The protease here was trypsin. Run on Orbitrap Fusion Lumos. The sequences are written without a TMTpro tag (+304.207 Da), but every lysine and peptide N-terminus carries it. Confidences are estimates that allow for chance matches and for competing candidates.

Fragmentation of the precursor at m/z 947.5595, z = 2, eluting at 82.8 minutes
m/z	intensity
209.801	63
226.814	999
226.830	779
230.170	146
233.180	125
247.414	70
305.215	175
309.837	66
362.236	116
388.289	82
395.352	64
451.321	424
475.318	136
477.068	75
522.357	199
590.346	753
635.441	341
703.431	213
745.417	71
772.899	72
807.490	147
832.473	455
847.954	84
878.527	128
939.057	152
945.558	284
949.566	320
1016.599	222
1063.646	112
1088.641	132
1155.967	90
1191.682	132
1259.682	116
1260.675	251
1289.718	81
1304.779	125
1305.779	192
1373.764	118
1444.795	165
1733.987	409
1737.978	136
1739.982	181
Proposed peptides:
1. GLDIELAAGDLAK - 99%
Formula: C72[13C]14H146N16[15N]4O26
Theoretical neutral mass: 1893.1068 Da
Precursor error: -1.3 ppm
Intensity explained: 50%
Bonds covered: 11 of 12
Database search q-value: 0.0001
Measured neutral mass: 1893.104 Da
Fragment assignments:
590.346	b3
832.473	b5
451.321	y1
635.441	y3
949.566	y7
945.558	b6
1016.599	b7
703.431	b4
522.357	y2
1305.779	y10 13C
305.215	whole tag
807.490	y5
475.318	b2
1191.682	y9
878.527	y6
1304.779	y10
362.236	b1
1259.682	b10